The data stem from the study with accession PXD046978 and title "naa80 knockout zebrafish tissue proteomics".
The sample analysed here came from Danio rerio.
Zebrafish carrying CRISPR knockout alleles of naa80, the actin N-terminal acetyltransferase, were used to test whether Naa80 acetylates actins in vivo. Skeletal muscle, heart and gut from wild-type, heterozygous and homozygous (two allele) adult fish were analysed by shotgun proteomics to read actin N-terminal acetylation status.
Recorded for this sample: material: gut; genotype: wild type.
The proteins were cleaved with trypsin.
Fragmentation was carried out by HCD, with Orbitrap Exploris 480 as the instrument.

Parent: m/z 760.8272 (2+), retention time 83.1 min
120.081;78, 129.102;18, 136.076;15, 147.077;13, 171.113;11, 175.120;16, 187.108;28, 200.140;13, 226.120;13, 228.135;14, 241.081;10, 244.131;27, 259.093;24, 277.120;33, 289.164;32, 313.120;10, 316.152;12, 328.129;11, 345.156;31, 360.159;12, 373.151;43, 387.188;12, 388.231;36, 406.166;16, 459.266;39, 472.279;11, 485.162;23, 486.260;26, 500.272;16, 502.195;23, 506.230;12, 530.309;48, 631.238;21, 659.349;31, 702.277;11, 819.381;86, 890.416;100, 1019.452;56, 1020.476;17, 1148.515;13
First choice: [-17.0265]-QNFEEAC[+57.0215]EAAVNR [99%]
Molecular formula: C62H93N19O24S
Theoretical neutral mass: 1519.6362 Da
Bond coverage: 10 of 12
Taxon: Danio rerio
Ion assignments:
890.416  y8
819.381  y7
120.081  imm F
1019.452  y9
530.309  y5
373.151  b3
459.266  y4
388.231  y3
277.120  internal FE
289.164  y2
659.349  y6
345.156  a3
259.093  internal EE
502.195  b4
631.238  b5
175.120  y1
406.166  internal FEE
1148.515  y10
702.277  b6
171.113  internal AV
241.081  internal EE-H2O